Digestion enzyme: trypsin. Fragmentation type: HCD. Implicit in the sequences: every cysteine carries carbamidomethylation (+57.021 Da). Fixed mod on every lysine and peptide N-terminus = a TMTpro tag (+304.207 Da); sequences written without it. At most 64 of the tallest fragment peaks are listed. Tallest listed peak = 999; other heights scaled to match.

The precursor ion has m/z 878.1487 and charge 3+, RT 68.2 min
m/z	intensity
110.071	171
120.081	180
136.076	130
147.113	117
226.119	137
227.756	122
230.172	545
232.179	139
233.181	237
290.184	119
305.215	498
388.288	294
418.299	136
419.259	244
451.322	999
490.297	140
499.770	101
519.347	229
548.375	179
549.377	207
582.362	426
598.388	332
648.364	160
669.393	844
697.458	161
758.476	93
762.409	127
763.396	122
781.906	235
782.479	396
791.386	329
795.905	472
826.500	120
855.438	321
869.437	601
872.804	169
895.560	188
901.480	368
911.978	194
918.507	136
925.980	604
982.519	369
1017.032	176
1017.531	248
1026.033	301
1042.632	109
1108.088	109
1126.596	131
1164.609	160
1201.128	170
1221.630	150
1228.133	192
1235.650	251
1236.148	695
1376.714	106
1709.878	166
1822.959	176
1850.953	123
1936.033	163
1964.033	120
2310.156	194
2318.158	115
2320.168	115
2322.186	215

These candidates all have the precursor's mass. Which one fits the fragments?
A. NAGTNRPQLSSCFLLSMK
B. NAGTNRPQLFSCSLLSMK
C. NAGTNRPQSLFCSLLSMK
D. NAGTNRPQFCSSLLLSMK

Choose A, NAGTNRPQLSSCFLLSMK. Compare the matched b and y ions: 19 for A, 17 for B, 16 for C and 16 for D.

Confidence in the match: 0.99
Matched peaks:
120.08  imm(F)
226.12  internal PQ
305.22  intact tag
419.26  b1
451.32  y1
490.30  b2
499.77  b7-17^2
582.36  y2
648.36  b4
669.39  y3
762.41  b5
782.48  y4
795.91  b12^2
869.44  b13^2
895.56  y5
901.48  b6-17
918.51  b6
925.98  b14^2
982.52  b15^2
1017.03  b16-18^2
1017.53  b16-17^2
1026.03  b16^2
1042.63  y6
1126.60  b8-17
1376.71  y9
1822.96  a14
1850.95  b14
1936.03  a15
1964.03  b15